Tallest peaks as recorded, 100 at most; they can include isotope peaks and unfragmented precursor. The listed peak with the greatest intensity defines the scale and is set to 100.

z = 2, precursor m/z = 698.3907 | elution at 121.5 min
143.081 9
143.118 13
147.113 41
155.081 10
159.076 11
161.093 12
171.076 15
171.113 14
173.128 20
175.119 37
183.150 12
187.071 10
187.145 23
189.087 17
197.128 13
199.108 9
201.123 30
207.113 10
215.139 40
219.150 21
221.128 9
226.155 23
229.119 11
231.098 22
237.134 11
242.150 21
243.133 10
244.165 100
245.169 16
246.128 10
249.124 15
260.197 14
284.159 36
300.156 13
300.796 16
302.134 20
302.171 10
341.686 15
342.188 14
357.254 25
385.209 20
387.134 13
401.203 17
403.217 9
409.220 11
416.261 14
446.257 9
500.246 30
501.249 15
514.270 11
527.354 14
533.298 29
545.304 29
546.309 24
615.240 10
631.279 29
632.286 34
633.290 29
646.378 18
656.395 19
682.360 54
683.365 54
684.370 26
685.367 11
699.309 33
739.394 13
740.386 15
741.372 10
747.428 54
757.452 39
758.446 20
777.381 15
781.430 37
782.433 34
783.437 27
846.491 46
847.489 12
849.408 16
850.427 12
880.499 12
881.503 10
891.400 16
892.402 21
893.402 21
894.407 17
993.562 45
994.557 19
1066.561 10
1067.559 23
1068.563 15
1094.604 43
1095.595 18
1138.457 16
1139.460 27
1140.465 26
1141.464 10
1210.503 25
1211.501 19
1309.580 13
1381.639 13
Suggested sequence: STLTFVTLSGELK (prob. 99%)
Mods: none; Theoretical neutral mass: 1394.7657 Da; Precursor error: +0.8 ppm; Share of listed intensity explained: 22%; Bond coverage: 10 of 12; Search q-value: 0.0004; Observed mass: 1394.767 Da
Annotation:
m/z 147.113: y1
m/z 161.093: a2
m/z 171.076: b2-H2O
m/z 189.087: b2
m/z 260.197: y2
m/z 284.159: b3-H2O
m/z 300.156: internal GEL
m/z 302.171: b3
m/z 385.209: b4-H2O
m/z 403.217: b4
m/z 446.257: y4
m/z 533.298: y5
m/z 646.378: y6
m/z 747.428: y7
m/z 846.491: y8
m/z 847.489: y8 M+1
m/z 993.562: y9
m/z 994.557: y9 M+1
m/z 1094.604: y10

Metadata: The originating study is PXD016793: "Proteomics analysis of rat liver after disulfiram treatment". The material is from Rattus norvegicus. Conditions of this sample: strain: Sprague-Dawley; material: liver; treatment: none (standard diet alone); dose: 0 mg/kg body weight; medium: standard diet; time: 12 weeks. Protein cleavage by trypsin. Instrument: Q Exactive; fragmentation: HCD.